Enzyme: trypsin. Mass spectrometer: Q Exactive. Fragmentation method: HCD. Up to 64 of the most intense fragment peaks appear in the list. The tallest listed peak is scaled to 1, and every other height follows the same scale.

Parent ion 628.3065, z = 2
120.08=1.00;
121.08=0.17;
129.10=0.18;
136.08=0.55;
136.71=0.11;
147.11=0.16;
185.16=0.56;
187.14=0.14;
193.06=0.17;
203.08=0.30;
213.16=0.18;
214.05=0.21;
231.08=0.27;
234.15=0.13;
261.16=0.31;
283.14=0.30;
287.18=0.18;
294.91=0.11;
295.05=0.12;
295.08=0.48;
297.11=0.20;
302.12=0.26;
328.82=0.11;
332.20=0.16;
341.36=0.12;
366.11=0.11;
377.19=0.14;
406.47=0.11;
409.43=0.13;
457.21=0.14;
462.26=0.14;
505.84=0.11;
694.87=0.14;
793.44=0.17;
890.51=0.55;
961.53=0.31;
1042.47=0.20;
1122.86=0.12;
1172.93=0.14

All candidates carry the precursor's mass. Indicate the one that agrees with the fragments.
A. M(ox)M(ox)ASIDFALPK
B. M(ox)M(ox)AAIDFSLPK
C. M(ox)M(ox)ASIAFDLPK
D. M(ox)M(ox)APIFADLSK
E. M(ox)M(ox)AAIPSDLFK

Option D: M(ox)M(ox)APIFADLSK. Matched b and y ions by option: 5 for A, 5 for B, 5 for C, 7 for D and 5 for E.

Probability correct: 99%
Explained peaks:
immonium F: 120.08
b2: 295.08
y9: 961.53
b2-CH4SO: 231.08
b3-CH4SO: 302.12
y1-H2O: 129.10
y7: 793.44
y1: 147.11
IFA internal: 332.20
y4: 462.26
y2: 234.15
b3: 366.11